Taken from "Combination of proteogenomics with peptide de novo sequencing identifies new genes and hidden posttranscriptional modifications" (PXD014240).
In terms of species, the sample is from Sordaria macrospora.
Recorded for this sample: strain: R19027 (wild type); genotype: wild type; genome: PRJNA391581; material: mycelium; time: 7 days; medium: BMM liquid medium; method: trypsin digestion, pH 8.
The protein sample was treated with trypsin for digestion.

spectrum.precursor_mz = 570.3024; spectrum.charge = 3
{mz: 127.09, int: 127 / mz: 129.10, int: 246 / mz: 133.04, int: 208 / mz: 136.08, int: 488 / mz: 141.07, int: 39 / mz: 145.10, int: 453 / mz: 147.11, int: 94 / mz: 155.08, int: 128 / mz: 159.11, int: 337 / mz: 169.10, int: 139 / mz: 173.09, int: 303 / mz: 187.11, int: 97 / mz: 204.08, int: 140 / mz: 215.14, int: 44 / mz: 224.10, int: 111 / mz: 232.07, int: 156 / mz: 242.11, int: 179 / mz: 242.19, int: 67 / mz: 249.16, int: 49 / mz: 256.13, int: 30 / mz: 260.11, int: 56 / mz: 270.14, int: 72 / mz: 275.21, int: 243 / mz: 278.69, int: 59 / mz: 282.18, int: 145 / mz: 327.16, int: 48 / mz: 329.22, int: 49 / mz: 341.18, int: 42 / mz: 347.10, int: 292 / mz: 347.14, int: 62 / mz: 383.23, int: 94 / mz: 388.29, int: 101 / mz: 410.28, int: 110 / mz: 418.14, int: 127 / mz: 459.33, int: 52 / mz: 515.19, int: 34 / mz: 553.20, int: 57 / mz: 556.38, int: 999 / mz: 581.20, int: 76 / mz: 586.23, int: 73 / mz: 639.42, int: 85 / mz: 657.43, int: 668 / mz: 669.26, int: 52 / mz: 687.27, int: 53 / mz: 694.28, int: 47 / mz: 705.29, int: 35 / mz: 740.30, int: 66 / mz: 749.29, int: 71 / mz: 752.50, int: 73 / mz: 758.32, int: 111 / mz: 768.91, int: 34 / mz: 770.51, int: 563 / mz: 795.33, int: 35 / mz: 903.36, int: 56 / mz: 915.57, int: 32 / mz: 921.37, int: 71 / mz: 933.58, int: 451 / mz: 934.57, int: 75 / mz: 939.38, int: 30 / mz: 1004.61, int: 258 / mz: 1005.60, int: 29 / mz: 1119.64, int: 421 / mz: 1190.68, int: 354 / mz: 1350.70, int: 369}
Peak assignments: 129.10 = y1-H2O; 133.04 = imm(C(cam)); 136.08 = imm(Y); 145.10 = a2; 147.11 = y1; 155.08 = b2-H2O; 159.11 = int. SV-CO; 169.10 = int. PA; 173.09 = b2; 187.11 = int. SV; 204.08 = int. C(+57.02)A-CO; 215.14 = int. LT; 232.07 = int. C(+57.02)A; 242.11 = b3-H2O; 242.19 = int. IK; 260.11 = int. VC(+57.02); 270.14 = int. TPA; 275.21 = y2; 278.69 = y5^2+; 282.18 = int. PAI; 329.22 = y6^2+; 341.18 = b4-H2O; 347.10 = int. C(+57.02)AD; 347.14 = int. SVC(+57.02); 383.23 = int. LTPA; 388.29 = y3; 410.28 = int. PAIK; 418.14 = int. C(+57.02)ADA; 459.33 = y4; 556.38 = y5; 639.42 = y6-H2O; 657.43 = y6; 687.27 = b7-H2O; 705.29 = b7; 752.50 = y7-H2O; 758.32 = b8-H2O; 768.91 = y14^2+; 770.51 = y7; 915.57 = y8-H2O; 921.37 = b9-H2O; 933.58 = y8; 939.38 = b9; 1004.61 = y9; 1119.64 = y10; 1190.68 = y11; 1350.70 = y12
Interpretation: ATSVC(+57.02)ADAYLTPAIKK (99%)
Mods: carbamidomethylation on C5 | Theoretical neutral mass: 1707.8866 Da | Error: -0.7 ppm | Explained intensity: 90% | Bond coverage: 13 of 15 | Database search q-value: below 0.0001 | Protein's organism: Sordaria macrospora | Stretches of unproven order: A1-T2, S3-V4